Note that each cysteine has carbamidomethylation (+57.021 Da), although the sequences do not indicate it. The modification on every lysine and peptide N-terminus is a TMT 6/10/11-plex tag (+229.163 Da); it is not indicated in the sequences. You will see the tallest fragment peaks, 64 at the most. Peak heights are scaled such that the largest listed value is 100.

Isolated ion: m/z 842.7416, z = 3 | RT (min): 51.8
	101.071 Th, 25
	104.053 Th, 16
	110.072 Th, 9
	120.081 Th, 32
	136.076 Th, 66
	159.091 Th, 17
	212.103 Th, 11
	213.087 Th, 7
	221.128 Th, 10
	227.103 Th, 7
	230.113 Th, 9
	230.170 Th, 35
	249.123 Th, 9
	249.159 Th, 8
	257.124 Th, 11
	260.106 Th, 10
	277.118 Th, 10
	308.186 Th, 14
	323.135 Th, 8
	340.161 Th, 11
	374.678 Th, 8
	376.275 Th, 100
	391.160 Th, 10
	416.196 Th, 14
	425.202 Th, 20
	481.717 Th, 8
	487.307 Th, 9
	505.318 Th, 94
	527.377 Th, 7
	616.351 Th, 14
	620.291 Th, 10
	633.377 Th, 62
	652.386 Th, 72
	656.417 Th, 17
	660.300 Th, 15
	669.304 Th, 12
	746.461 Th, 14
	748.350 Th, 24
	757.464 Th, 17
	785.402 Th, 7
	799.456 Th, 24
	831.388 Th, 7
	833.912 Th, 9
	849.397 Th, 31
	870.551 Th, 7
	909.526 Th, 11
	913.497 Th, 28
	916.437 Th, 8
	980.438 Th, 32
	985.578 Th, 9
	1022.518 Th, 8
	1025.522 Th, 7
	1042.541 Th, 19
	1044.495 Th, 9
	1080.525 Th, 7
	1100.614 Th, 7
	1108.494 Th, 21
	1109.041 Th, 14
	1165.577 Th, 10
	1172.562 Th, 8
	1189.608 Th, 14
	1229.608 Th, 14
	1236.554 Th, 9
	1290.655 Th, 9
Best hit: M(+15.99)DQQTMQQTFENFFEK, firm, 99%
Chemical formula: C105[13C]8H170N24[15N]2O35S2; Calculated mass: 2525.1972 Da; Matched intensity: 62%; Bonds covered: 13 of 15; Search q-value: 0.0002; Protein match: Uncharacterized protein (DQK91_14245, A0A6P1ZEN1); Protein positions: 1-16; Protein's organism: Oceanidesulfovibrio marinus; Order not fixed by the main ion series: M1-Q3
Assignments: 101.07 Imm-Q | 104.05 Imm-M | 120.08 Imm-F | 212.10 QT-H2O internal | 221.13 TF-CO internal | 230.11 QT internal | 230.17 tag ion | 249.12 TF internal | 257.12 QQ internal | 260.11 MQ internal | 277.12 FE internal | 376.28 y_1 | 391.16 FEN internal | 487.31 y_2-H2O | 505.32 y_2 | 620.29 b_3 | 652.39 y_3 | 748.35 b_4 | 785.40 b_5-CH4SO | 799.46 y_4 | 831.39 b_5-H2O | 849.40 b_5 | 913.50 y_5 | 916.44 b_6-CH4SO | 980.44 b_6 | 1025.52 y_6-NH3 | 1042.54 y_6 | 1044.50 b_7-CH4SO | 1108.49 b_7 | 1172.56 b_8-CH4SO | 1189.61 y_7 | 1236.55 b_8 | 1290.66 y_8

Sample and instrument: Taxonomy: Oceanidesulfovibrio marinus. Digestion enzyme: trypsin. Which instrument and fragmentation? Q Exactive Plus and HCD.